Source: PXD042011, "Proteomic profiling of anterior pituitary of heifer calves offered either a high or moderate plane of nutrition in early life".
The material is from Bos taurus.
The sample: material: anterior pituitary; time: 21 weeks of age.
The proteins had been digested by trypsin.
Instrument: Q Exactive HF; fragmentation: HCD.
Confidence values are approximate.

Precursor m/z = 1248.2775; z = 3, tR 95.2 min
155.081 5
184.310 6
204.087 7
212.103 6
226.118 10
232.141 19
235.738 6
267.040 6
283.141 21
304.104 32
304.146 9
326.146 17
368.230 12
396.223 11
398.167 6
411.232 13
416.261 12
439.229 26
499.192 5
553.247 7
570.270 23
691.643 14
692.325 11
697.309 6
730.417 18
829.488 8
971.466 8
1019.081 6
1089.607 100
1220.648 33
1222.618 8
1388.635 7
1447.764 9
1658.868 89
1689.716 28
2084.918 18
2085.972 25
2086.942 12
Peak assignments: {"232.141": "y2 +GR", "416.261": "y4 +AI", "730.417": "y7 +SQV", "829.488": "y8 +V", "1089.607": "y10 +PY", "1220.648": "y11 +M", "1447.764": "y13 +NL", "1658.868": "y15 +PN", "971.466": "b9", "1388.635": "b13", "1689.716": "b16 +GED", "2084.918": "b20", "283.141": "a2", "212.103": "int(NP)", "226.118": "int(PQ)", "326.146": "int(PNN)", "396.223": "int(PQGI)", "398.167": "int(DPQG)", "439.229": "int(IPNN)", "570.270": "int(PNNLM)"}
Potential peptides: {"YFNPIGAHASGC(cam)IGEDPQGIPNNLMPYVSQVAIGR": "fairly high"}
Theoretical neutral mass: 3741.8032 Da
Error: +2.0 ppm
Intensity explained: 71%
Backbone bonds with an ion: 11 of 34
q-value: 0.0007
Protein match: UDP-glucose 4-epimerase (GALE, Q3T105)
Neutral mass: 3741.811 Da
Order taken from the database: Y1-A9, S10-I13, G14-D16, P17-I20, P21-N22, N23-L24, P26-Y27, S29-V31, A32-I33, G34-R35